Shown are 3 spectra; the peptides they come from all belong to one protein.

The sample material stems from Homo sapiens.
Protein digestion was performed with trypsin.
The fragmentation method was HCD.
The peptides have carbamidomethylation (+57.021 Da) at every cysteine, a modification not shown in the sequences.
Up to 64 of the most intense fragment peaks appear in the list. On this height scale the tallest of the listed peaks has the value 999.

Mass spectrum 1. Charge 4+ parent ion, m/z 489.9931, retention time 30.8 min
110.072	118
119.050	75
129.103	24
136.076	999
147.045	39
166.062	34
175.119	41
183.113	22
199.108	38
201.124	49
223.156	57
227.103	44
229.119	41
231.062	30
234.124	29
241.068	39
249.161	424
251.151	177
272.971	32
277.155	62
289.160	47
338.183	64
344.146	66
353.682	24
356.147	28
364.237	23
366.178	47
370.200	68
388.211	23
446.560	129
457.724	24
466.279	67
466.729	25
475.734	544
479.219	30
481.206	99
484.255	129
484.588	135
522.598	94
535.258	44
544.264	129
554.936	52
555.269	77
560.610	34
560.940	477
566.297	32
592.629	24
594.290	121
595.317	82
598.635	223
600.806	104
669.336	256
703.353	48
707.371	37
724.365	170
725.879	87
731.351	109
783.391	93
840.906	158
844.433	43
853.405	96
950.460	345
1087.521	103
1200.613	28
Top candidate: YLDN[Deamidated]IHLHPEEEKYR
Probability: 0.99
Other candidates: none
Ions assigned:
110.072	118	imm. H
119.050	75	none
129.103	24	none
136.076	999	imm. Y
147.045	39	none
166.062	34	none
175.119	41	y(1)
183.113	22	none
199.108	38	int. PE-CO
201.124	49	int. LD-CO
223.156	57	int. IH-CO
227.103	44	int. PE
229.119	41	int. LD
231.062	30	int. DN[Deamidated]
234.124	29	none
241.068	39	none
249.161	424	a(2)
251.151	177	int. IH
272.971	32	none
277.155	62	b(2)
289.160	47	y(4)-H2O(2+)
338.183	64	y(2)
344.146	66	int. LDN[Deamidated]
353.682	24	y(5)-H2O(2+)
356.147	28	int. PEE
364.237	23	int. IHL
366.178	47	int. N[Deamidated]IH
370.200	68	none
388.211	23	int. HLH
446.560	129	y(10)(3+)
457.724	24	none
466.279	67	y(3)
466.729	25	y(7)-H2O(2+)
475.734	544	y(7)(2+)
479.219	30	none
481.206	99	int. DN[Deamidated]IH
484.255	129	y(11)(3+)
484.588	135	y(11)(3+)+i
522.598	94	y(12)(3+)
535.258	44	y(8)-H2O(2+)
544.264	129	y(8)(2+)
554.936	52	none
555.269	77	none
560.610	34	none
560.940	477	y(13)(3+)
566.297	32	none
592.629	24	none
594.290	121	none
595.317	82	y(4)
598.635	223	y(14)(3+)
600.806	104	y(9)(2+)
669.336	256	y(10)(2+)
703.353	48	none
707.371	37	none
724.365	170	y(5)
725.879	87	y(11)(2+)
731.351	109	none
783.391	93	y(12)(2+)
840.906	158	y(13)(2+)
844.433	43	none
853.405	96	y(6)
950.460	345	y(7)
1087.521	103	y(8)
1200.613	28	y(9)

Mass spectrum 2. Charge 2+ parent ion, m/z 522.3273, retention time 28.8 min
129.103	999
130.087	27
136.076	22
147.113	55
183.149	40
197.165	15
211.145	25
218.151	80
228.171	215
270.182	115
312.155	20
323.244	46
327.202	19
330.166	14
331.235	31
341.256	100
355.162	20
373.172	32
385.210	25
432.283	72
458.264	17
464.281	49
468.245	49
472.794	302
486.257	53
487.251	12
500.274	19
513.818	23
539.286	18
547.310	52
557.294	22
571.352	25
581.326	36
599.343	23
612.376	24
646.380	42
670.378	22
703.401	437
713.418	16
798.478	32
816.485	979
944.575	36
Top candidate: VKLGVDTIAK
Probability: 0.99
Other candidates: none
Ions assigned:
129.103	999	y(1)-H2O
130.087	27	y(1)-NH3
136.076	22	none
147.113	55	y(1)
183.149	40	none
197.165	15	none
211.145	25	b(2)-NH3
218.151	80	y(2)
228.171	215	b(2)
270.182	115	int. LGV
312.155	20	int. DTI-H2O
323.244	46	b(3)-H2O
327.202	19	none
330.166	14	int. DTI
331.235	31	y(3)
341.256	100	b(3)
355.162	20	none
373.172	32	int. GVDT
385.210	25	int. LGVD
432.283	72	y(4)
458.264	17	none
464.281	49	y(9)-NH3(2+)
468.245	49	none
472.794	302	y(9)(2+)
486.257	53	none
487.251	12	none
500.274	19	none
513.818	23	precursor-NH3(2+)
539.286	18	none
547.310	52	y(5)
557.294	22	none
571.352	25	none
581.326	36	none
599.343	23	none
612.376	24	b(6)
646.380	42	y(6)
670.378	22	none
703.401	437	y(7)
713.418	16	b(7)
798.478	32	y(8)-H2O
816.485	979	y(8)
944.575	36	y(9)

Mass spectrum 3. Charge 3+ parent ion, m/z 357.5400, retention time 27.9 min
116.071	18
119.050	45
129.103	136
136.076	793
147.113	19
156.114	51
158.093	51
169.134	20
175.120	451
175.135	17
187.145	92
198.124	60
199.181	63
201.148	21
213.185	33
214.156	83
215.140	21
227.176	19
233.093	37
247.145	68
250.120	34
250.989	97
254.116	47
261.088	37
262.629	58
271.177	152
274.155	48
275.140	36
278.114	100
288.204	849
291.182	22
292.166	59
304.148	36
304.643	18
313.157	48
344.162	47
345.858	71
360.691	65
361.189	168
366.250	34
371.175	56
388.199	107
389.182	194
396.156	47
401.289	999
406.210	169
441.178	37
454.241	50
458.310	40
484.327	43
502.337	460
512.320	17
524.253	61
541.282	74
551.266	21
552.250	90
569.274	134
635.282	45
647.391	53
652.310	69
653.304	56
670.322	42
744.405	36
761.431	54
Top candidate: KYNYTLLR
Probability: 0.99
Other candidates: none
Ions assigned:
116.071	18	none
119.050	45	none
129.103	136	none
136.076	793	imm. Y
147.113	19	none
156.114	51	none
158.093	51	y(1)-NH3
169.134	20	none
175.120	451	y(1)
175.135	17	none
187.145	92	int. TL-CO
198.124	60	none
199.181	63	int. LL-CO
201.148	21	y(3)(2+)
213.185	33	none
214.156	83	none
215.140	21	int. TL
227.176	19	int. LL
233.093	37	none
247.145	68	none
250.120	34	int. YN-CO
250.989	97	none
254.116	47	none
261.088	37	none
262.629	58	none
271.177	152	y(2)-NH3
274.155	48	b(2)-H2O
275.140	36	b(2)-NH3
278.114	100	int. YN
288.204	849	y(2)
291.182	22	none
292.166	59	b(2)
304.148	36	none
304.643	18	none
313.157	48	none
344.162	47	none
345.858	71	none
360.691	65	none
361.189	168	none
366.250	34	none
371.175	56	none
388.199	107	b(3)-H2O
389.182	194	b(3)-NH3
396.156	47	none
401.289	999	y(3)
406.210	169	b(3)
441.178	37	int. YNY
454.241	50	none
458.310	40	none
484.327	43	y(4)-H2O
502.337	460	y(4)
512.320	17	none
524.253	61	none
541.282	74	a(4)
551.266	21	b(4)-H2O
552.250	90	b(4)-NH3
569.274	134	b(4)
635.282	45	none
647.391	53	y(5)-H2O
652.310	69	b(5)-H2O
653.304	56	none
670.322	42	b(5)
744.405	36	none
761.431	54	y(6)-H2O

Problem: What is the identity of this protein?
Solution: UBX domain-containing protein 6 (UBXN6, Q9BZV1).

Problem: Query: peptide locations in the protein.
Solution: VKLGVDTIAK (171-180), YLDNIHLHPEEEKYR (181-195), KYNYTLLR (333-340).

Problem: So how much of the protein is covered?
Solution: Out of 441 residues, 33; that is 7%.